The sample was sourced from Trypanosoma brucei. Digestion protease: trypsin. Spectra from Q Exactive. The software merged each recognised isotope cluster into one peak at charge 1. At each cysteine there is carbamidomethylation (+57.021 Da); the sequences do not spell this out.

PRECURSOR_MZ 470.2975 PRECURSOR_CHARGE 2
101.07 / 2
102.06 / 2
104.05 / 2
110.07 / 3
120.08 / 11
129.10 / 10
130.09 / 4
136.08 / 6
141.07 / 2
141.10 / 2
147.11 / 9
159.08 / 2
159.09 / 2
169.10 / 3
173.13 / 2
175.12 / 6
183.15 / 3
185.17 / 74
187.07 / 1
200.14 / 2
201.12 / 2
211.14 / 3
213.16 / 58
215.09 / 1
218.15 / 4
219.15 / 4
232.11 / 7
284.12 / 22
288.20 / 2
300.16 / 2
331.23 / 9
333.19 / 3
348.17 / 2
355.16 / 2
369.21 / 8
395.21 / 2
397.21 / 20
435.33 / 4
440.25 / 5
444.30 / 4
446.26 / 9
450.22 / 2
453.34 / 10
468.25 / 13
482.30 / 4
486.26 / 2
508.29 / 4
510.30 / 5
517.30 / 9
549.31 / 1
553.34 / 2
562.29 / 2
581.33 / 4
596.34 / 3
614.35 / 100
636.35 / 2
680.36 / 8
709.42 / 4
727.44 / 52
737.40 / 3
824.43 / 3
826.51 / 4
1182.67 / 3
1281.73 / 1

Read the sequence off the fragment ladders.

From precursor m/z 470.2975 and charge 2+, the neutral mass comes to 938.580 Da.

y ladder from the C-terminus, baseline water + proton = 19.018:
y1 147.11: +128.09 = K
y2 218.15: +71.04 = A
y3 331.23: +113.08 = L/I
y4 446.26: +115.03 = D
y5 517.30: +71.04 = A
y6 614.35: +97.05 = P
y7 727.44: +113.09 = L/I
y8 826.51: +99.07 = V
Between the last y ion and the whole peptide (MH+): 113.08 = L/I

Result: LVLPADLAK, 938.580 Da (calculated). These steps cannot tell L from I.

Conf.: firm, 99%
Matched peaks:
| m/z | ion |
|---|---|
| 614.35 | y6 |
| 185.17 | a2 |
| 213.16 | b2 |
| 727.44 | y7 |
| 284.12 | int(PAD) |
| 397.21 | int(LPAD) |
| 468.25 | int(PADLA) |
| 129.10 | y1-H2O |
| 331.23 | y3 |
| 517.30 | y5 |
| 446.26 | y4 |
| 147.11 | y1 |
| 826.51 | y8 |
| 218.15 | y2 |
| 130.09 | y1-NH3 |
| 709.42 | y7-H2O |
| 596.34 | y6-H2O |
| 183.15 | int(LP-CO) |
| 211.14 | int(LP) |
| 169.10 | int(PA) |
| 141.10 | int(PA-CO) |
| 201.12 | y2-NH3 |
| 159.08 | int(AD-CO) |
| 300.16 | int(ADL) |
| 200.14 | y2-H2O |
| 187.07 | int(AD) |